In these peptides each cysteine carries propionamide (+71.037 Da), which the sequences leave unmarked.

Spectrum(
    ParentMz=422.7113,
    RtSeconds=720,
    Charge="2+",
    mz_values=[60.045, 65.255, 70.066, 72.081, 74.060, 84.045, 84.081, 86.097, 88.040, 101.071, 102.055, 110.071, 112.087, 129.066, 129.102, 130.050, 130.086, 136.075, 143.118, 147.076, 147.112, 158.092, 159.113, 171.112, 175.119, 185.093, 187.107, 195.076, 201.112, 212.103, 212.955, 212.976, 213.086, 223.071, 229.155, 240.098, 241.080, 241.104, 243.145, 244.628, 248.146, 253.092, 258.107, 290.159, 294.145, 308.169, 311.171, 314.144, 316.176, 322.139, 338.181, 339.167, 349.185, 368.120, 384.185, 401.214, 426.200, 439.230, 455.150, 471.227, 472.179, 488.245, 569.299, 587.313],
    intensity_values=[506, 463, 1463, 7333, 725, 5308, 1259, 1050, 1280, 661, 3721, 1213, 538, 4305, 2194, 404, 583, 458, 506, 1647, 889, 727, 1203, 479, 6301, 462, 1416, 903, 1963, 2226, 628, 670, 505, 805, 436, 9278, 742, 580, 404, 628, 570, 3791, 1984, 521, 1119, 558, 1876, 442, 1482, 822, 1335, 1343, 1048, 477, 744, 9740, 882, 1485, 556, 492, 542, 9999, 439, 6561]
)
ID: EQVSPER
Confidence: 0.95
Modifications: none
Molecular formula: C34H57N11O14
Precursor error: -0.7 ppm
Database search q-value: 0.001
Peak identities: y1 at 175.119; y3 at 401.214; y4 at 488.245; y4^2+ at 244.628; y5 at 587.313; b2 at 258.107; y1-17 at 158.092; y3-17 at 384.185; y5-18 at 569.299; y6-18^2+ at 349.185; b2-18 at 240.098; b2-17 at 241.080; b3-18 at 339.167; b4-18 at 426.200; a1 at 102.055; VS-28 internal at 159.113; SP internal at 185.093; VS internal at 187.107; Imm-S at 60.045; Imm-P at 70.066; Imm-V at 72.081; Imm-E-18 at 84.045; Imm-Q at 101.071; Imm-R-17 at 112.087

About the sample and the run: Material from Bos taurus was analysed. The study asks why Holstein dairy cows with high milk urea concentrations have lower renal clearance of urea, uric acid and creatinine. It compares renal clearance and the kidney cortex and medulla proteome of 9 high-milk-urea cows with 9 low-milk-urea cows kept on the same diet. Sample details: strain: German Holstein; material: kidney cortex and medulla; medium: total mixed ration, 15% crude protein. Enzyme: trypsin. Mass spectrometer used: Q Exactive HF.